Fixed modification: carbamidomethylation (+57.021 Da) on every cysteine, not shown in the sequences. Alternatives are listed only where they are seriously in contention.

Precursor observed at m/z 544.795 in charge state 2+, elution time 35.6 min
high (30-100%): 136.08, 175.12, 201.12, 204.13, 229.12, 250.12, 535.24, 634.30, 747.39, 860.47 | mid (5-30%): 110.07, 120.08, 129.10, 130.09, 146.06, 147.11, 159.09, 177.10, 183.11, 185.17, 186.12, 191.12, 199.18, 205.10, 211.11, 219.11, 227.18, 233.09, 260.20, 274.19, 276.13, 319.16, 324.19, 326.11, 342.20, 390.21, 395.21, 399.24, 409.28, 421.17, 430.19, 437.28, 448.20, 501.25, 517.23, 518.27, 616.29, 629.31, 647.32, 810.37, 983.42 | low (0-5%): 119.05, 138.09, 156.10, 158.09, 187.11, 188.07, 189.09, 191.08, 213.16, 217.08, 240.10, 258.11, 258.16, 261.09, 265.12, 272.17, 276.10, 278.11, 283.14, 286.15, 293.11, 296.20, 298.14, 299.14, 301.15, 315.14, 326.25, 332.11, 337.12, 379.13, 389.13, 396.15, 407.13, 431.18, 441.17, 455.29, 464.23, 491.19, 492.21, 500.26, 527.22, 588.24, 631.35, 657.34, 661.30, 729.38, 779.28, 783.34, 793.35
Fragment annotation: 147.11: y1, 204.13: y2, 319.16: y3, 448.20: y4, 535.24: y5, 634.30: y6, 747.39: y7, 860.47: y8, 229.12: b2, 342.20: b3, 455.29: b4, 129.10: y1-18, 130.09: y1-17, 186.12: y2-18, 187.11: y2-17, 301.15: y3-18, 430.19: y4-18, 517.23: y5-18, 616.29: y6-18, 729.38: y7-18, 211.11: b2-18, 324.19: b3-18, 437.28: b4-18, 201.12: a2, 185.17: internal-VL-28, 189.09: internal-SE-28, 199.18: internal-LL-28, 213.16: internal-VL, 217.08: internal-SE, 227.18: internal-LL, 326.25: internal-VLL, 332.11: internal-SED, 389.13: internal-SEDG
Peptide call: EVLLVSEDGK (0.99)
Organism: Homo sapiens | Order not shown by the fragments: E1-V2

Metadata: This sample is of Homo sapiens origin. Method used for fragmentation: HCD.